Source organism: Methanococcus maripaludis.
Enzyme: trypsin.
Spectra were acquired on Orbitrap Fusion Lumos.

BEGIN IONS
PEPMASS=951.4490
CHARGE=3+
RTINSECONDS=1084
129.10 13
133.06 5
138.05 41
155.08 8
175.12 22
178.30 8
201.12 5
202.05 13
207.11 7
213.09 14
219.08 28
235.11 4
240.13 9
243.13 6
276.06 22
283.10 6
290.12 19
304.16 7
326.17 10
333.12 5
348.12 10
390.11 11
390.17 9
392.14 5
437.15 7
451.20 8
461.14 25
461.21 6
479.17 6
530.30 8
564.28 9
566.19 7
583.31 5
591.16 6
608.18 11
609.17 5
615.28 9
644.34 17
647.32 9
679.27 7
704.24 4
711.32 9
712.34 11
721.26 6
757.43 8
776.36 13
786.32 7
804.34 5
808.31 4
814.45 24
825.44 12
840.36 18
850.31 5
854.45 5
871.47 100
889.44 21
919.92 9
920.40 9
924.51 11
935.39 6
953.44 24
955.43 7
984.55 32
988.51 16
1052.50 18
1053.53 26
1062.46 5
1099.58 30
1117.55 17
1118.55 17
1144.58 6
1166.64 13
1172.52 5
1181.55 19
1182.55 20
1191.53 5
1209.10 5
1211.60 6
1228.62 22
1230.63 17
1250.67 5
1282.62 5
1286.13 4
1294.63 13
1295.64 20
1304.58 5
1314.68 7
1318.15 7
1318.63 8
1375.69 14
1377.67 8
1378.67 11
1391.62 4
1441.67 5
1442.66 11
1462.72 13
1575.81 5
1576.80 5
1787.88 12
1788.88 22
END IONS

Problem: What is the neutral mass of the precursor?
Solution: With 1.00728 as the proton mass, (m/z − 1.00728) × 3 = 2851.325 Da.

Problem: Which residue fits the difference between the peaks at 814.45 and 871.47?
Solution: The gap is 57.02, which matches glycine (G), residue mass 57.02.

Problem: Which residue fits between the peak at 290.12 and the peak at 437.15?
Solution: Difference 147.03, in line with methionine (M) with oxidation (residue mass 147.04).

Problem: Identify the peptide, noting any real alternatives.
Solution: AM(ox)AM(ox)EIEEKPDISFEDIGGLNNQIR
Certainty: 99%

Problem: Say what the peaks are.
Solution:
y1	175.12
y4	530.30
y5	644.34
y6	757.43
y7	814.45
y8	871.47
y9	984.55
y10	1099.58
y11	1228.62
y12	1375.69
y13	1462.72
y14	1575.81
y16	1787.88
b2	219.08
b3	290.12
b4	437.15
b5	566.19
b6	679.27
b7	808.31
y8-NH3	854.45
y11-NH3	1211.60
b2-CH4SO	155.08
b6-CH4SO	615.28
internal PDI	326.17
internal AM(ox)E	348.12
internal M(ox)EI	390.17
internal FED	392.14
internal AM(ox)EI	461.21
internal SFED	479.17
y16 13C	1788.88

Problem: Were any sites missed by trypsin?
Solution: None.

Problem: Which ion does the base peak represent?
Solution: The signal at m/z 871.47 corresponds to y8, namely the last 8 residues (GGLNNQIR), charge 1+.